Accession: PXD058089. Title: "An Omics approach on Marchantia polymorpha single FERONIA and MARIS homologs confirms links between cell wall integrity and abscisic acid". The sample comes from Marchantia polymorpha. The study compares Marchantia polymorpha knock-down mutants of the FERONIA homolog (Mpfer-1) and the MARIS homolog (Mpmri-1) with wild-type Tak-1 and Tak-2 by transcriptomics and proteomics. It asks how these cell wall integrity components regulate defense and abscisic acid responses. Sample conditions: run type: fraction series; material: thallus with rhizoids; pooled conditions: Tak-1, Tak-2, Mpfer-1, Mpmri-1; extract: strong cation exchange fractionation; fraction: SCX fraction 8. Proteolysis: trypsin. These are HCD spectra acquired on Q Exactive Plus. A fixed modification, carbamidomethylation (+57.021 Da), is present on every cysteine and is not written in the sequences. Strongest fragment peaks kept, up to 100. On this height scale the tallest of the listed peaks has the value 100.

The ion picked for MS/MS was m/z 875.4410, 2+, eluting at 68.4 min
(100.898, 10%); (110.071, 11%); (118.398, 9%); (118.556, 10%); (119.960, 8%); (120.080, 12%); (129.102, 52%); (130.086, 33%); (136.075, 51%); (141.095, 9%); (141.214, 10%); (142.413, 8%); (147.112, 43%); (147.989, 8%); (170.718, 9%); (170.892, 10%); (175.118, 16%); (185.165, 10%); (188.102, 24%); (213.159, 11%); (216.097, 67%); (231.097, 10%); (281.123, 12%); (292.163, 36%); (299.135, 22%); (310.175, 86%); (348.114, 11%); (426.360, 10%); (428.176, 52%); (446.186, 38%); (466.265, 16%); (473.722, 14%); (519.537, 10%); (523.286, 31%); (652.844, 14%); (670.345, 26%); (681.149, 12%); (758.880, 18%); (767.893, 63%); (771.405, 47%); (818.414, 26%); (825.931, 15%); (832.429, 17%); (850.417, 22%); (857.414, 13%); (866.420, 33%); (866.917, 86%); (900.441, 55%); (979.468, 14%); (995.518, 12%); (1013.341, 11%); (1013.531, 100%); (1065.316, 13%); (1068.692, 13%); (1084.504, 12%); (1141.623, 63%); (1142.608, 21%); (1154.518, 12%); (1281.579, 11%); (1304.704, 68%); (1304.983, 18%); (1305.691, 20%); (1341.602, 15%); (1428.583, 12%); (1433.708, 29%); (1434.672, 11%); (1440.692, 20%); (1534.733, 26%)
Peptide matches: {"NTTEYKLETFGGVYK": "99%"}
Intensity explained: 75%
Backbone bonds with an ion: 13 of 14
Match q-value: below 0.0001
Neutral mass: 1748.867 Da
Order taken from the database: G12-V13
Labelled peaks:
m/z 147.11: y1
m/z 310.18: y2
m/z 466.27: y4
m/z 523.29: y5
m/z 670.35: y6
m/z 771.41: y7
m/z 900.44: y8
m/z 1013.53: y9
m/z 1141.62: y10
m/z 1304.70: y11
m/z 652.84: y11^2+
m/z 1433.71: y12
m/z 767.89: y13^2+
m/z 818.41: y14^2+
m/z 216.10: b2
m/z 446.19: b4
m/z 850.42: b7
m/z 979.47: b8
m/z 1440.69: b13
m/z 129.10: y1-H2O
m/z 130.09: y1-NH3
m/z 292.16: y2-H2O
m/z 995.52: y9-H2O
m/z 758.88: y13-H2O^2+
m/z 299.14: b3-H2O
m/z 428.18: b4-H2O
m/z 832.43: b7-H2O
m/z 188.10: a2
m/z 866.42: precursor-H2O^2+
m/z 866.92: precursor-NH3^2+
m/z 231.10: int. TE
m/z 120.08: imm. F
m/z 136.08: imm. Y